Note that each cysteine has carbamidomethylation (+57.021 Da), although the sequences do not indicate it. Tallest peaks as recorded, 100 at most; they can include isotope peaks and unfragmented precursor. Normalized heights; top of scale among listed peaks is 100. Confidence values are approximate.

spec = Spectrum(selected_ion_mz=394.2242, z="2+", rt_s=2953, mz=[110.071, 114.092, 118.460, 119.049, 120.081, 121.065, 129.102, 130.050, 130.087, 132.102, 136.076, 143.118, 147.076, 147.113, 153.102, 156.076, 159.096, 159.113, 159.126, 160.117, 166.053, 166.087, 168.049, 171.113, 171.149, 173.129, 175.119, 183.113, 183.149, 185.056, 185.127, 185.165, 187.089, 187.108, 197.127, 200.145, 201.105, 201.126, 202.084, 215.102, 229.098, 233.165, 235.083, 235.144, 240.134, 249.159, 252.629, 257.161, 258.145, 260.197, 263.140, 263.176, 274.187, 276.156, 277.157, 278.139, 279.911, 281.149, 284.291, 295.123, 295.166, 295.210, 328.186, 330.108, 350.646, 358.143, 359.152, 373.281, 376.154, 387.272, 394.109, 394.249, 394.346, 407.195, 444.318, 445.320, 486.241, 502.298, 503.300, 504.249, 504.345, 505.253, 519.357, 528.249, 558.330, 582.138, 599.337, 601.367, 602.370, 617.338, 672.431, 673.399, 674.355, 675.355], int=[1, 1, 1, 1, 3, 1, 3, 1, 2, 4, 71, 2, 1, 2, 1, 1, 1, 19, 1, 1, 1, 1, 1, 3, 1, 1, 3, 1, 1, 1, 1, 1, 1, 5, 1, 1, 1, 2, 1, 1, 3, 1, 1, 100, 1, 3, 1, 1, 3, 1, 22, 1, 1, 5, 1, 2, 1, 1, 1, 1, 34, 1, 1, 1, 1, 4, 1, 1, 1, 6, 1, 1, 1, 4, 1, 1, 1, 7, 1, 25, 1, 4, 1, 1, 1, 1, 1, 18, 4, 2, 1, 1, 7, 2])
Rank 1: LGIPMEK
Est. probability: 99%
Close rivals: none in contention
Cleavages seen: 6 of 6; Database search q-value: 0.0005; From protein: 3-ketoacyl-CoA thiolase, peroxisomal (acaa1, Q6GQN6); Protein positions: 353-359; Organism: Danio rerio
Peaks accounted for:
129.102: y1-H2O
130.087: y1-NH3
143.118: a2
147.113: y1
153.102: b2-H2O
171.113: b2
252.629: y4++
258.145: y2-H2O
276.156: y2
277.157: y2 13C
407.195: y3
486.241: y4-H2O
504.249: y4
505.253: y4 13C
617.338: y5
674.355: y6
675.355: y6 13C

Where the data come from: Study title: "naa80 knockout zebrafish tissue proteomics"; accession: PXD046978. Sample species: Danio rerio. The sample: material: gut; genotype: wild type. Proteins were subjected to digestion with trypsin. The mass spectrometer used was Orbitrap Exploris 480, with HCD as the fragmentation method.